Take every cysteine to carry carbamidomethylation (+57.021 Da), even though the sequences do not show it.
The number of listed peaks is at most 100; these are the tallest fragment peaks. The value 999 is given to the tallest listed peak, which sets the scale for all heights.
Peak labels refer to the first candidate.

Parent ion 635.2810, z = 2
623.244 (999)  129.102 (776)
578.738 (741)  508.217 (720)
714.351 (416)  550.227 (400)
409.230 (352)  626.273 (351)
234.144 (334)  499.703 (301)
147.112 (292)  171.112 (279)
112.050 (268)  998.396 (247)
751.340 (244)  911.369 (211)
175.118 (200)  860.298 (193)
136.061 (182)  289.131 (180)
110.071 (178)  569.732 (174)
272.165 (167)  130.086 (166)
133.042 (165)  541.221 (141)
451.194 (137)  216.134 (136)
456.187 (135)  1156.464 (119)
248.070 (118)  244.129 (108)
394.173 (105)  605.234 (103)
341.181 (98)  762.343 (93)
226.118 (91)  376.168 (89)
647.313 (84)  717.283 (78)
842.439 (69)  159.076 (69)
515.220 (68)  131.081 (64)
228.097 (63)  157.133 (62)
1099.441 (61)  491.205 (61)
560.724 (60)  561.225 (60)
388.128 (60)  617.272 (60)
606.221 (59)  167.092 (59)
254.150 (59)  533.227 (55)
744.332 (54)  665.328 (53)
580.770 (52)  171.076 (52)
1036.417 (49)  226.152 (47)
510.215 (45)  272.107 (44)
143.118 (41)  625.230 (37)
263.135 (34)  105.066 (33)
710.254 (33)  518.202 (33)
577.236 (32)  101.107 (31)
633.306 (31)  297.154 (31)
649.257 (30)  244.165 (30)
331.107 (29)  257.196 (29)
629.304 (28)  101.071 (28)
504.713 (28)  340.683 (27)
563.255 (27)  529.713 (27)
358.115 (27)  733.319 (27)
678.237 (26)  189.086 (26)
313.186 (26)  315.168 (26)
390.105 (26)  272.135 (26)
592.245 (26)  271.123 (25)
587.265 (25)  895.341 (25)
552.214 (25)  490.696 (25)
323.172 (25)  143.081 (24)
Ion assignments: 101.107: Imm-K, 129.102: y1-18, 130.086: y1-17, 131.081: int(GT-28), 133.042: Imm-C(cam), 143.118: a2, 147.112: y1, 159.076: int(GT), 171.076: int(TS-18), 171.112: b2, 189.086: int(TS), 216.134: y2-18, 234.144: y2, 244.129: int(KN(+0.98)), 244.165: a3, 248.070: int(SC), 254.150: b3-18, 289.131: int(CK), 341.181: b4-18, 376.168: y7(2+), 390.105: int(N(+0.98)GGC), 394.173: y3, 451.194: y4, 456.187: y8(2+), 490.696: y9-18(2+), 499.703: y9(2+), 508.217: y5, 541.221: y10-18(2+), 550.227: y10(2+), 569.732: y11-18(2+), 578.738: y11(2+), 605.234: y6-18, 606.221: y6-17, 623.244: y6, 626.273: prec-18(2+), 629.304: b6-18, 647.313: b6, 744.332: b7-18, 751.340: y7, 762.343: b7, 911.369: y8, 998.396: y9, 1036.417: b10, 1099.441: y10, 1156.464: y11
Possible identities:
#1 IGTSCKN(+0.98)GGCSK | secure, 99%
Elemental formula: C48H84N16O20S2
Monoisotopic mass: 1268.5489 Da
Error: -1.2 ppm
Share of listed intensity explained: 69%
Bond coverage: 11 of 11
From protein: Cysteine and histidine-rich domain-containing protein 1 (CHORDC1, Q9UHD1)
Position in protein: 153-164
Observed mass: 1268.547 Da

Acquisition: Sample organism: Homo sapiens. Sample details: run type: fraction series; strain: MHCC97H; material: cells; health: hepatocellular carcinoma; method: Q Exactive, data-dependent LC-MS/MS. Precursors were fragmented using HCD.